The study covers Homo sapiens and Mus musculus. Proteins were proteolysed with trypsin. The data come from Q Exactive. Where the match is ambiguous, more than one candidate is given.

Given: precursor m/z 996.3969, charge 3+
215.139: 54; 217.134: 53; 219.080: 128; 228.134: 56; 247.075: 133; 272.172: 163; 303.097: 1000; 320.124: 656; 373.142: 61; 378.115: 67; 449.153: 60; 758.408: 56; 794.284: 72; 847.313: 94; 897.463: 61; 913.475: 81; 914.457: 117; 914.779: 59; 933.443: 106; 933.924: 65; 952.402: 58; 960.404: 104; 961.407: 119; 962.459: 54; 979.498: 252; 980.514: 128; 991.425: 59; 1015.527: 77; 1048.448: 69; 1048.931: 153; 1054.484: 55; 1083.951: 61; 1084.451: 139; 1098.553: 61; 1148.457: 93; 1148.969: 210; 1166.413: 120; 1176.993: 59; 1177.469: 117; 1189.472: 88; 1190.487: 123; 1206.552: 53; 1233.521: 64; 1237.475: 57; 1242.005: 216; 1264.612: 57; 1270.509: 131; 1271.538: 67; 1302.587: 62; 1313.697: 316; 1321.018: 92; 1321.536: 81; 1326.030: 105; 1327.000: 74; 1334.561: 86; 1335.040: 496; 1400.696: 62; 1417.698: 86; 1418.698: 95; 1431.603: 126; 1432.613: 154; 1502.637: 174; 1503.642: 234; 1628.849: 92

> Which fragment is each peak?
320.124: y2; 247.075: b2; 378.115: b3; 449.153: b4; 847.313: b7; 960.404: b8; 1189.472: b10; 1431.603: b12; 1502.637: b13; 1083.951: b19²⁺; 1148.457: b20²⁺; 1176.993: b21²⁺; 1326.030: b24-NH3²⁺; 219.080: a2; 961.407: b8 M+1; 1084.451: b19²⁺ M+1; 1148.969: b20²⁺ M+1; 1432.613: b12 M+1; 1503.642: b13 M+1

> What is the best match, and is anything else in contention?
DMMANFHLNDLEAPHEDDAEGEGEWD
Conf.: secure, 99%